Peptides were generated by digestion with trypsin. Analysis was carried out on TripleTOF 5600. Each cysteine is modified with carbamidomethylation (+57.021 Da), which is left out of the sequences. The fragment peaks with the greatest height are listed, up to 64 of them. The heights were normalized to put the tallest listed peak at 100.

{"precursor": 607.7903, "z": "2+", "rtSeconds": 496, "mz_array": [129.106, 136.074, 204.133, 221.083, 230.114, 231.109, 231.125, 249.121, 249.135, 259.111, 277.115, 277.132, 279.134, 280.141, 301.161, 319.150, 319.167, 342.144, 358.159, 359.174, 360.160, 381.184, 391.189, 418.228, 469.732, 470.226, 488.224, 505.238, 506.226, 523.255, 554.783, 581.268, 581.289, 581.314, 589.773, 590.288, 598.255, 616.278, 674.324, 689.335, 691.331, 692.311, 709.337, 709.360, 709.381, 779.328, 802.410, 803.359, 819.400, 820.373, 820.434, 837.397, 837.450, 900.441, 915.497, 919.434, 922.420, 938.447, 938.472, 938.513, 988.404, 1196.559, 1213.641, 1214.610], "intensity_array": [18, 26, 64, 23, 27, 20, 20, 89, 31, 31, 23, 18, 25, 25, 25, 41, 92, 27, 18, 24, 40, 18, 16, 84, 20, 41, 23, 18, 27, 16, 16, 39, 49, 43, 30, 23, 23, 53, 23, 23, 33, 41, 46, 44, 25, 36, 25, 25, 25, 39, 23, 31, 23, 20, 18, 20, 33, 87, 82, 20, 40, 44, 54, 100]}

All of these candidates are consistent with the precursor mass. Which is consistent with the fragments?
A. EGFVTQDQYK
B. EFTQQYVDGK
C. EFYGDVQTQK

EFTQQYVDGK, candidate B. Counting the matched b and y ions gives 0 for A, 10 for B and 3 for C.

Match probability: 99%
Identified fragments:
136.074	immonium Y
204.133	y2
230.114	int(TQ)
249.121	a2
259.111	b2-H2O
277.115	b2
319.167	y3
360.160	b3-H2O
418.228	y4
469.732	y8²⁺
505.238	int(FTQQ)
506.226	b4
581.289	y5
616.278	b5-H2O
691.331	y6-H2O
709.360	y6
779.328	b6-H2O
819.400	y7-H2O
820.373	y7-NH3
837.397	y7
938.447	y8